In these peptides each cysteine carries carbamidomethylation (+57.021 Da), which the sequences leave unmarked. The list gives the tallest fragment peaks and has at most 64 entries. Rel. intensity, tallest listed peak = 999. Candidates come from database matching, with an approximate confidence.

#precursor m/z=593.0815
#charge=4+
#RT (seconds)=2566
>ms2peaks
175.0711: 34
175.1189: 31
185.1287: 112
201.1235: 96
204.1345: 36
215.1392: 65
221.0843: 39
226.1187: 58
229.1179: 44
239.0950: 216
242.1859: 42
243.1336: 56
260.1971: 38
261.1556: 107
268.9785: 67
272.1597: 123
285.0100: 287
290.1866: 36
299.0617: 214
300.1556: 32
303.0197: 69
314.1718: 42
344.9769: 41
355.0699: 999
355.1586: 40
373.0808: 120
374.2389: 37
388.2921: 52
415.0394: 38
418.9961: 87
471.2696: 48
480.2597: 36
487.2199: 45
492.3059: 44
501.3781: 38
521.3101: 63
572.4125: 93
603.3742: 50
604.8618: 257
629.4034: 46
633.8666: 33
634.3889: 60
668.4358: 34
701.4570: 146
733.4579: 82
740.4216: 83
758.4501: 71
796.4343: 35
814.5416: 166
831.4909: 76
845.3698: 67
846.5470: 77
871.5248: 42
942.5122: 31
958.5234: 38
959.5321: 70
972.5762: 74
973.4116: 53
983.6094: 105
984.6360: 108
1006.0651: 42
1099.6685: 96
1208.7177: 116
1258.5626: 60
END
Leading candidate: ALSSADERAQQLDGLLEALKLK (confidence 0.99)
Elemental formula: C102H177N29O35 | Mass error: +0.3 ppm | Intensity explained: 17% | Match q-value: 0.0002
Peak annotations: [(260.1971, "y2"), (388.2921, "y3"), (501.3781, "y4"), (572.4125, "y5"), (701.4570, "y6"), (814.5416, "y7"), (1099.6685, "y10"), (1006.0651, "y18^2"), (185.1287, "b2"), (272.1597, "b3"), (242.1859, "y2-H2O")]

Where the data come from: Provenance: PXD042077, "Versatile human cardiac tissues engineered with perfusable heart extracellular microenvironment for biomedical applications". Sampled organism(s): Sus scrofa domesticus. Decellularized porcine heart extracellular matrix (HEM) hydrogel, used as a scaffold for engineered human cardiac tissues, was profiled by bottom-up proteomics. The design tests reproducibility across production batches from one donor (A#1–A#3) and across different donor hearts (A, B, C). Sample conditions: material: decellularized heart extracellular matrix hydrogel. The protease here was trypsin. Tandem mass spectra were obtained on Q Exactive HF by means of HCD fragmentation.